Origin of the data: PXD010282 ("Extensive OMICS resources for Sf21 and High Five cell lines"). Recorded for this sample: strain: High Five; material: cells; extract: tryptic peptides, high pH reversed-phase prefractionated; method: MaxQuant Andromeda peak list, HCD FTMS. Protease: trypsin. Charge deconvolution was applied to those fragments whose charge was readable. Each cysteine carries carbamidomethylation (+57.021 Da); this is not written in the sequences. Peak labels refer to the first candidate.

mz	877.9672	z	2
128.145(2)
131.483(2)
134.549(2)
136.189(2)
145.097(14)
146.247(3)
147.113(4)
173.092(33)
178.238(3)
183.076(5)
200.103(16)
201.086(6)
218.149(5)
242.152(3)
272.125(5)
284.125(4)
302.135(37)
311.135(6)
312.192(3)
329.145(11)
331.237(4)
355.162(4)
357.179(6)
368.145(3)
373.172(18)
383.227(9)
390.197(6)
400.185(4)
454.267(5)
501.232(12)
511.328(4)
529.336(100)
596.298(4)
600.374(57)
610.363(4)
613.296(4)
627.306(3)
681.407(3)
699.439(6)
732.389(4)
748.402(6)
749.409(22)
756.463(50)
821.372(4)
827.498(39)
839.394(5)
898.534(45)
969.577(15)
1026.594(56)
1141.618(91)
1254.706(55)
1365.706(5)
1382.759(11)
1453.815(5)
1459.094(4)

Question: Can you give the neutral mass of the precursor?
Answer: Taking the proton mass 1.00728 off the m/z and then multiplying by 2 gives 1753.920 Da.

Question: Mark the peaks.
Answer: 147.113: y1 | 218.149: y2 | 331.237: y3 | 529.336: y5 | 600.374: y6 | 699.439: y7 | 756.463: y8 | 827.498: y9 | 898.534: y10 | 969.577: y11 | 1026.594: y12 | 1141.618: y13 | 1254.706: y14 | 1382.759: y15 | 1453.815: y16 | 173.092: b2 | 302.135: b3 | 373.172: b4 | 501.232: b5 | 511.328: y5-H2O | 284.125: b3-H2O | 355.162: b4-H2O | 596.298: b6-H2O | 839.394: b9-H2O | 145.097: a2 | 183.076: AE-H2O internal | 200.103: AQ internal | 201.086: AE internal | 242.152: QL internal | 272.125: AEA internal | 311.135: EAQ-H2O internal | 312.192: PTL internal | 329.145: EAQ internal | 357.179: QLD internal | 383.227: APTL internal | 400.185: AEAQ internal

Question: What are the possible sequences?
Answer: TAEAQLDGAAAGVAPTLAK, probability 0.99

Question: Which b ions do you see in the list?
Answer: b2, b3, b4 and b5.

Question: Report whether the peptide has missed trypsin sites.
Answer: None present.

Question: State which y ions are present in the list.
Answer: y1, y2, y3, y5, y6, y7, y8, y9, y10, y11, y12, y13, y14, y15 and y16.

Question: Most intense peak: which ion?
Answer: Peak m/z 529.336 -> y5: the last 5 residues (PTLAK), charge 1+.